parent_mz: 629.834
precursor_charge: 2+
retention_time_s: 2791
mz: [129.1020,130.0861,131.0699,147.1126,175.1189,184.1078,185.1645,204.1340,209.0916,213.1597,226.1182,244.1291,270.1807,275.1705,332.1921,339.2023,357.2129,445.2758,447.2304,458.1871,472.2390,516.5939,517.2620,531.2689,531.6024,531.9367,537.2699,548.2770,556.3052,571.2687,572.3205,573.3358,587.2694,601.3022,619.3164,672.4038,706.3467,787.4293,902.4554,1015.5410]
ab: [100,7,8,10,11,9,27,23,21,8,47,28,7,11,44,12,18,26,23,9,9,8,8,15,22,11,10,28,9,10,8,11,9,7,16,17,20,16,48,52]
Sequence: DKLDDVQIGAGK - 99%
PTMs: none; Elemental formula: C53H91N15O20; Theoretical neutral mass: 1257.6565 Da; Explained intensity: 65%; Source protein: Uncharacterized protein (AXG93_3102s1480, A0A176W9S1); Location: 3-14; Measured neutral mass: 1257.653 Da; Order not shown by the fragments: none
Ion assignments: 147.1126 [y1]; 204.1340 [y2]; 275.1705 [y3]; 332.1921 [y4]; 445.2758 [y5]; 573.3358 [y6]; 672.4038 [y7]; 787.4293 [y8]; 902.4554 [y9]; 1015.5410 [y10]; 572.3205 [y11^2]; 244.1291 [b2]; 357.2129 [b3]; 472.2390 [b4]; 587.2694 [b5]; 129.1020 [y1-H2O]; 130.0861 [y1-NH3]; 556.3052 [y6-NH3]; 226.1182 [b2-H2O]; 339.2023 [b3-H2O]; 458.1871 [internal DDVQ]

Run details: Sample organism: Marchantia polymorpha. The enzyme used for digestion was trypsin. MS2 spectra: HCD, acquired on Orbitrap Exploris 480.